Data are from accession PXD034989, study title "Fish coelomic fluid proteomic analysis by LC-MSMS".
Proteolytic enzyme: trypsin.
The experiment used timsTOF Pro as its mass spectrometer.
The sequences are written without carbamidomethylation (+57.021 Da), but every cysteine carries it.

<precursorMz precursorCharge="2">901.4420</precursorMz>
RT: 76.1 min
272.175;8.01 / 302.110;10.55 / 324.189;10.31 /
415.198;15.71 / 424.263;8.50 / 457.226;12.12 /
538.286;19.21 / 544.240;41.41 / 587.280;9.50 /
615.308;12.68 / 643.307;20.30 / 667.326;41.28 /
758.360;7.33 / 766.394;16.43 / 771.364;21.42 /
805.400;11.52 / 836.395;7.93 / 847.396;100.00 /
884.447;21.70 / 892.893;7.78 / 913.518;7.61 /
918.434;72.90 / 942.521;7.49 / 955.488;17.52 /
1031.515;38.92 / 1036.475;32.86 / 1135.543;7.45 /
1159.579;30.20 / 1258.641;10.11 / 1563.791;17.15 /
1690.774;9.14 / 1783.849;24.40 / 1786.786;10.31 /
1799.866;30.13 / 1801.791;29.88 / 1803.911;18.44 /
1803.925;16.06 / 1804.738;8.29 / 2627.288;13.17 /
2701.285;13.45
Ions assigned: 587.280 (y4); 847.396 (y6); 918.434 (y7); 1031.515 (y8); 1159.579 (y9); 1258.641 (y10); 415.198 (b3); 544.240 (b4); 643.307 (b5); 771.364 (b6); 884.447 (b7); 955.488 (b8); 836.395 (y13-NH3++); 272.175 (a2); 615.308 (a5); 302.110 (int. WD)
Matches:
1. LWDEVQLAPYYNYK, 0.99
Mods: none
Molecular formula: C87H120N18O24
Calculated mass: 1800.8723 Da
Precursor mass error: -1.6 ppm
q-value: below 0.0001
Precursor neutral mass: 1800.869 Da
Residues the ladder does not order: L1-D3, P9-Y10, Y11-K14